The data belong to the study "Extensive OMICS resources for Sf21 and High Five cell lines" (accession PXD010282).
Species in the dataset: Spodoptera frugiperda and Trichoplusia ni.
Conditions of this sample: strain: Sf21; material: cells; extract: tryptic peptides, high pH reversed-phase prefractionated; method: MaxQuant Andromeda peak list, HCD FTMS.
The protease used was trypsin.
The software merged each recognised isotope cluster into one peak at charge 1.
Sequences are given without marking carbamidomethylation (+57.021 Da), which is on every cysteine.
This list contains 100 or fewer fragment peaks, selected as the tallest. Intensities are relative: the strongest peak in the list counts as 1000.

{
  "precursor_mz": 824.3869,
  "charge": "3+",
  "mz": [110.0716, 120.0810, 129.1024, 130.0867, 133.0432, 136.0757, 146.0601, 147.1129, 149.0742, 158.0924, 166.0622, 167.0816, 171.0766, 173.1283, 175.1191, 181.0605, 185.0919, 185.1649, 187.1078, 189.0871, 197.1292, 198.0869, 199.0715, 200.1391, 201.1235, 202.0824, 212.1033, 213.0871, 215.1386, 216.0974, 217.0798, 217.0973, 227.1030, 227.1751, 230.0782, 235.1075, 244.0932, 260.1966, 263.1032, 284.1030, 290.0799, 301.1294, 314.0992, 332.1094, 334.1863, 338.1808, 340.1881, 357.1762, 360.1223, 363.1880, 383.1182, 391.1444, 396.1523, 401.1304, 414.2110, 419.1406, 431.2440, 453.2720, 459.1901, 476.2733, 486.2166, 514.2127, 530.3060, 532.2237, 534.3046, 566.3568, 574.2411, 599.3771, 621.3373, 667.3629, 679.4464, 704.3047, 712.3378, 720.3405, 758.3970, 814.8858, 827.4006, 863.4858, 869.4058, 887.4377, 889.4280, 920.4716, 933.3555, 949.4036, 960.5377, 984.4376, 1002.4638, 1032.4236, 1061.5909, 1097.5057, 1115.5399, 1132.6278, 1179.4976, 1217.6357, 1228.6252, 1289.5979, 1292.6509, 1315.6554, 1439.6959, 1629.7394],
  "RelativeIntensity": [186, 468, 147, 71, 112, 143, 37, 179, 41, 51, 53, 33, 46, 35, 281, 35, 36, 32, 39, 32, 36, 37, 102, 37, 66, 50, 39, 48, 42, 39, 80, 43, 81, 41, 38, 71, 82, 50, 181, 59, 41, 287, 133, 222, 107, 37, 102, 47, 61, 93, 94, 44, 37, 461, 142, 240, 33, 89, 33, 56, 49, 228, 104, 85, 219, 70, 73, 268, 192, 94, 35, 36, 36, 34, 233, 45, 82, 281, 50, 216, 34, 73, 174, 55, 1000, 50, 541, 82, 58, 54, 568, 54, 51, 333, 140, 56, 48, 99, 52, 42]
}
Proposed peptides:
  YHLCPDM(ox)VFCATPPVHGNLAR	99%
Modified residues: oxidation on M7
Calculated monoisotopic mass: 2470.1344 Da
Precursor error: +1.8 ppm
Matched intensity: 34%
Cleavages seen: 13 of 20
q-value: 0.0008
Measured neutral mass: 2470.139 Da
Order not fixed by the main ion series: Y1-H2, P5-M7, P14-V15, G17-A20
Ion assignments: 960.5377: y9; 120.0810: F immonium; 301.1294: b2; 863.4858: y8; 175.1191: y1; 110.0716: H immonium; 933.3555: b7; 136.0757: Y immonium; 414.2110: b3; 133.0432: C(cam) immonium; 334.1863: y6++; 530.3060: y5; 667.3629: y6; 1032.4236: b8; 574.2411: b4; 360.1223: PDM(ox) internal; 1061.5909: y10; 1132.6278: y11; 1439.6959: y13; 1179.4976: b9; 158.0924: y1-NH3; 1292.6509: y12; 459.1901: PDM(ox)V internal